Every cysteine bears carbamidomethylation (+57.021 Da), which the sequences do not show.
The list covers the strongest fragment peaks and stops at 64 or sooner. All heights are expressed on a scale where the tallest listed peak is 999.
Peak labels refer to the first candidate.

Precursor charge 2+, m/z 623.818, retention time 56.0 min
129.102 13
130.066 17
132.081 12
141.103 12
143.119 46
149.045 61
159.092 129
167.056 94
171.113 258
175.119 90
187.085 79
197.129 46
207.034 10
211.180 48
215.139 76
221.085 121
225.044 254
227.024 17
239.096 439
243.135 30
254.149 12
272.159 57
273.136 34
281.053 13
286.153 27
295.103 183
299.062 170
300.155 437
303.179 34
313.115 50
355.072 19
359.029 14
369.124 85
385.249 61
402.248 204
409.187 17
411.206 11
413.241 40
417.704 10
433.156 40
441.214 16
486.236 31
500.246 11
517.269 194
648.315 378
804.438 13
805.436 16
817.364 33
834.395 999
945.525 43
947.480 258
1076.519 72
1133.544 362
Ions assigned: 175.119 y1, 303.179 y2, 402.248 y3, 648.315 y5, 834.395 y6, 417.704 y6(2+), 947.480 y7, 1076.519 y8, 1133.544 y9, 171.113 b2, 300.155 b3, 413.241 b4, 286.153 y2-NH3, 500.246 y4-NH3, 817.364 y6-NH3, 409.187 y6-NH3(2+), 143.119 a2, 272.159 a3, 385.249 a4, 215.139 int EI-CO, 243.135 int EI, 433.156 int WMD, 486.236 int GEIW, 159.092 immonium W
Match: IGEIWMDVQR [99%]
Calculated mass: 1245.6176 Da; Source protein: PepF, oligoendopeptidase F (pepF, Q57A02); Position in protein: 505-514; Organism: Brucella abortus; Precursor neutral mass: 1245.621 Da; Order taken from the database: M6-D7

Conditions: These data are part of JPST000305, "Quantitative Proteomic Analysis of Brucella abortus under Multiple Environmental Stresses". The sample derives from Brucella abortus. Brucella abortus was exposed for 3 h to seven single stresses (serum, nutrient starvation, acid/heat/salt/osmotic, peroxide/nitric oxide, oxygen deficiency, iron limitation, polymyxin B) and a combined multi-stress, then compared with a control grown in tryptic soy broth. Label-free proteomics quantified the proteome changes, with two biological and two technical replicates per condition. Conditions of this sample: strain: 104-M; material: cells. Digestion was done with trypsin. Note that the instrument was Q Exactive.